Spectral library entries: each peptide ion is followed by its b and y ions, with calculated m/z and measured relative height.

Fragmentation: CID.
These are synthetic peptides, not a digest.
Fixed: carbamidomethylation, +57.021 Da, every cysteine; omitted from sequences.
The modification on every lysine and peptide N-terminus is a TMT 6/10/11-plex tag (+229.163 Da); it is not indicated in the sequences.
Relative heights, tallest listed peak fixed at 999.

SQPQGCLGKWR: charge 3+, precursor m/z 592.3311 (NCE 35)
175.119 42 y1
317.202 141 b1
359.732 14 y3²⁺
361.198 28 y2
388.242 70 y4²⁺
444.784 98 y5²⁺
445.261 535 b2
524.800 70 y6²⁺
542.314 28 b3
553.311 56 y7²⁺
617.340 42 y8²⁺
665.866 999 y9²⁺
670.372 127 b4
707.897 408 b9²⁺
718.456 84 y3
727.394 84 b5
729.896 113 y10²⁺
775.478 98 y4
800.937 464 b10²⁺
887.424 98 b6
888.562 84 y5
1000.508 28 b7
1048.592 14 y6
1057.530 14 b8
1105.614 56 y7
1330.725 56 y9

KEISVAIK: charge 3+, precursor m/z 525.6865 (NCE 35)
280.702 20 y3²⁺
294.218 50 b1²⁺
358.739 999 b2²⁺
376.276 460 y1
415.281 669 b3²⁺
430.294 30 y6²⁺
458.797 789 b4²⁺
489.360 450 y2
494.816 430 y7²⁺
508.331 709 b5²⁺
543.850 899 b6²⁺
560.397 609 y3
587.428 50 b1
600.392 380 b7²⁺
659.465 170 y4
716.471 20 b2
746.497 340 y5
829.555 40 b3
859.581 90 y6
916.587 20 b4
988.624 30 y7
1086.692 20 b6
1199.776 10 b7

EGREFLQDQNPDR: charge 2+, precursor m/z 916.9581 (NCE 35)
359.213 30 b1
387.199 40 y3
501.242 20 y4
572.335 40 b3
602.812 110 b8²⁺
629.300 649 y5
631.294 10 y10²⁺
666.841 20 b9²⁺
701.378 40 b4
709.345 10 y11²⁺
723.862 90 b10²⁺
737.855 470 y12²⁺
744.327 30 y6
772.389 20 b11²⁺
829.902 370 b12²⁺
848.446 20 b5
872.386 30 y7
961.530 20 b6
985.470 20 y8
1089.589 40 b7
1132.538 90 y9
1204.616 999 b8
1261.581 50 y10
1332.675 20 b9
1446.718 60 b10
1658.797 360 b12

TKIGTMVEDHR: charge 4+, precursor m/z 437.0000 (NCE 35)
156.593 40 y2²⁺
175.119 40 y1
214.106 40 y3²⁺
278.627 40 y4²⁺
312.178 270 y2
328.162 150 y5²⁺
344.742 40 b2²⁺
393.682 40 y6²⁺
401.284 60 b3²⁺
427.205 120 y3
429.794 90 b4²⁺
480.318 979 b5²⁺
524.294 20 b10³⁺
545.838 999 b6²⁺
556.247 480 y4
595.373 370 b7²⁺
655.316 160 y5
659.894 100 b8²⁺
717.407 100 b9²⁺
786.356 10 y6

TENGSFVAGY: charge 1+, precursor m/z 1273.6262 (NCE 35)
460.260 60 b2
574.303 80 b3
631.325 70 b4
700.330 60 y7
718.357 260 b5
865.425 679 b6
964.494 999 b7
1035.531 829 b8
1092.552 330 b9